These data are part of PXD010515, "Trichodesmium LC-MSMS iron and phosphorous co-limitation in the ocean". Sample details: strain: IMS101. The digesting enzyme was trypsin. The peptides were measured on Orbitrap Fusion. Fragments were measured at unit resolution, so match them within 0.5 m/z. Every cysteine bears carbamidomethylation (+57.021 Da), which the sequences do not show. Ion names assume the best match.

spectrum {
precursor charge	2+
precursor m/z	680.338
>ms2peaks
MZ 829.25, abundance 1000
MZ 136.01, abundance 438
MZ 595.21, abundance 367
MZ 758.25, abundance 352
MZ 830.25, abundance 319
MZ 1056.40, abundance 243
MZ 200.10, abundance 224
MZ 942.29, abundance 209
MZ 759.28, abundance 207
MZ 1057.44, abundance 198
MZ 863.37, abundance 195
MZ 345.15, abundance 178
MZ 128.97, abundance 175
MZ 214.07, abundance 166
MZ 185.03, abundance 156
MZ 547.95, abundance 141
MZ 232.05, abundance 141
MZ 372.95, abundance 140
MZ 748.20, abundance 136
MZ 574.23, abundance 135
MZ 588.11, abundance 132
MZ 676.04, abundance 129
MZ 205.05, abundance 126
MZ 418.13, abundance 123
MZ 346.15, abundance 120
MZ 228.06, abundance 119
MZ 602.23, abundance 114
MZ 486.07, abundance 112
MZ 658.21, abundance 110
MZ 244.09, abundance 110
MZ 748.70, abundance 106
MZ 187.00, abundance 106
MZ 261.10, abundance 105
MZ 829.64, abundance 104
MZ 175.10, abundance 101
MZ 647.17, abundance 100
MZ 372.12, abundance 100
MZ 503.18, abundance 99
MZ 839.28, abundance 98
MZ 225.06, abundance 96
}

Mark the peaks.
136.01 is imm Y, 175.10 is y1, 187.00 is b2-H2O, 205.05 is b2, 214.07 is y2-H2O, 232.05 is y2, 418.13 is b4, 503.18 is a5, 574.23 is a6, 595.21 is y5, 602.23 is b6, 748.20 is b7-NH3, 758.25 is y6, 759.28 is y6 isotope, 829.25 is y7, 942.29 is y8, 1056.40 is y9, 1057.44 is y9 isotope

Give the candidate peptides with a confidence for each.
FGVNIAYSFEGR - firm, 99%

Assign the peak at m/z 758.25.
The peak at m/z 758.25 is y6: the last 6 residues (YSFEGR), charge 1+.

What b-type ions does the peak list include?
b2, b4 and b6.

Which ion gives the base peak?
At m/z 829.25: y7, corresponding to the last 7 residues (AYSFEGR), charge 1+.

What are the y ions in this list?
y1, y2, y5, y6, y7, y8 and y9.